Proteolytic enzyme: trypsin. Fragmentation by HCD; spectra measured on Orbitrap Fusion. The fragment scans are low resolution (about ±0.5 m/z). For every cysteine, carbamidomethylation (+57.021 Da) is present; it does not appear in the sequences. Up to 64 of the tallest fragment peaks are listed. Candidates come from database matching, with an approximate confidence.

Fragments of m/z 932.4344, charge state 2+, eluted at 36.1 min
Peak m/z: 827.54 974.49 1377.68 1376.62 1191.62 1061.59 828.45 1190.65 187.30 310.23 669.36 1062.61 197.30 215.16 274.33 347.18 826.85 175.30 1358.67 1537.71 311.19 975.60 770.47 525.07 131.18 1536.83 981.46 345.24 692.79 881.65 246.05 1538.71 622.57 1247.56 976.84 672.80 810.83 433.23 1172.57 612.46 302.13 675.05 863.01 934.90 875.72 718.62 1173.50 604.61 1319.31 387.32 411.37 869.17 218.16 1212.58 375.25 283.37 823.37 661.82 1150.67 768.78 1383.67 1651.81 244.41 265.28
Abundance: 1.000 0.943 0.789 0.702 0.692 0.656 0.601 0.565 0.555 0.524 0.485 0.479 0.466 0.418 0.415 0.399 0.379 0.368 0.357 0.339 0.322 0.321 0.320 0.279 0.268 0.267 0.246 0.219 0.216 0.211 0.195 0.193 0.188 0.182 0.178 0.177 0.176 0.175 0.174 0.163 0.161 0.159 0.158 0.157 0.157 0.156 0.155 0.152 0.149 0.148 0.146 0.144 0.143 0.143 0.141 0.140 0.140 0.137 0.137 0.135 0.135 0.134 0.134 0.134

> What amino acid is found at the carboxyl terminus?
The residue is arginine (R).

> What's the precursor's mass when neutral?
A neutral mass of 1862.854 Da follows from (m/z − 1.00728) × 2.

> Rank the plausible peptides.
ITLCGEESFGTGSNHVR
Chance of being right: 0.99
Lower-ranked matches: n/a

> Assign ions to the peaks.
827.54 is y8; 974.49 is y9; 1376.62 is y13; 1061.59 is y10; 828.45 is y8 isotope; 1190.65 is y11; 187.30 is a2; 310.23 is b3-18; 669.36 is y6; 1062.61 is y10 isotope; 197.30 is b2-18; 215.16 is b2; 274.33 is y2; 175.30 is y1; 975.60 is y9 isotope; 770.47 is y7; 1536.83 is y14; 1172.57 is y11-18; 612.46 is y5; 1173.50 is y11-18 isotope; 411.37 is y3; 768.78 is y14^2